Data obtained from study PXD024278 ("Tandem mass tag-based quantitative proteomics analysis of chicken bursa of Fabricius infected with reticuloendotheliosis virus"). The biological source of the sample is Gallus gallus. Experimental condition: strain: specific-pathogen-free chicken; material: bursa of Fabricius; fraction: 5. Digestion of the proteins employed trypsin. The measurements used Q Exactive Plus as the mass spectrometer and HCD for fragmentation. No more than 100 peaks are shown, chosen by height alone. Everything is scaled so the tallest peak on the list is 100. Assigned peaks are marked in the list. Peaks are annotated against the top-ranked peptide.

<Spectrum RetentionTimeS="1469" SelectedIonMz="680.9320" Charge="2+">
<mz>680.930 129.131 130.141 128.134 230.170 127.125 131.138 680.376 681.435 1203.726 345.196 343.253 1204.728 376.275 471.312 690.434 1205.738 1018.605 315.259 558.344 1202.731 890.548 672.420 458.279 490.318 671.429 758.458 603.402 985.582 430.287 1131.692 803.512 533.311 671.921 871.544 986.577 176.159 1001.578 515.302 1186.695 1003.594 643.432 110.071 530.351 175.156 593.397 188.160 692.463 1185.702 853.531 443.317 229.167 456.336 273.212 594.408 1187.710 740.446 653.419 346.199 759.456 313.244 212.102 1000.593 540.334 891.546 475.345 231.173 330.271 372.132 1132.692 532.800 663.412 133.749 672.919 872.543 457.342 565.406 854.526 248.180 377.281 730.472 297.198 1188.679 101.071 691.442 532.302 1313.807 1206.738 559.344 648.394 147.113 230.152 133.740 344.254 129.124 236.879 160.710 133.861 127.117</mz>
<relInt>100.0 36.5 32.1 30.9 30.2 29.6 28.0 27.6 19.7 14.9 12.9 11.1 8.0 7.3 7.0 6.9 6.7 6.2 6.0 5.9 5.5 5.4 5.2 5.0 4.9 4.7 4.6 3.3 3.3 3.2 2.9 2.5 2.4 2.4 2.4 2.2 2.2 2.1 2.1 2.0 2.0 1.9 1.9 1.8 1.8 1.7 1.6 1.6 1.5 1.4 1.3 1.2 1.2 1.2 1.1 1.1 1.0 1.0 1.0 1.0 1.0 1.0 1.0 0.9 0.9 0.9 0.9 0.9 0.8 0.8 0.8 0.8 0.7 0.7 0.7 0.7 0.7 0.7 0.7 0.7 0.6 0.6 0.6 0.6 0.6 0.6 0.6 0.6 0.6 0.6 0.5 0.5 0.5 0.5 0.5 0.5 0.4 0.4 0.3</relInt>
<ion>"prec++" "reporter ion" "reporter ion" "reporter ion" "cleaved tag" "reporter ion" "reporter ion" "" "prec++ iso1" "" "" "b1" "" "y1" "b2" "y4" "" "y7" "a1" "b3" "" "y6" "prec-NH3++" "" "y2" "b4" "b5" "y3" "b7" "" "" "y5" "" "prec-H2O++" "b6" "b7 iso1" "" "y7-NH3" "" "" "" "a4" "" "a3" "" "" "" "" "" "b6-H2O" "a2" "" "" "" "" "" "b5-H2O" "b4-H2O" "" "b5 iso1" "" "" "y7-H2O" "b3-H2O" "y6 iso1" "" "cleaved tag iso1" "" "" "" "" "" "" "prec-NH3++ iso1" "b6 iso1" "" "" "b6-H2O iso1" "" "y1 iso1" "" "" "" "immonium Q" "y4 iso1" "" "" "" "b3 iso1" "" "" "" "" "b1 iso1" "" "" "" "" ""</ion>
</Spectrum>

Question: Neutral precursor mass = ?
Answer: 1359.849 Da. Working: subtract the proton mass 1.00728 from the m/z, then multiply by 2.

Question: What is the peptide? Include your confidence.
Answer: [TMT6plex]-LQSLSLNK[TMT6plex]
How sure: 99%
Alternative assignments: none close

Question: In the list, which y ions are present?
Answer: y1, y2, y3, y4, y5, y6 and y7.

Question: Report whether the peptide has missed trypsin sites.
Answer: None present.

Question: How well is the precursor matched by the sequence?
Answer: Theory gives m/z 680.9318; the error is then +0.2 ppm.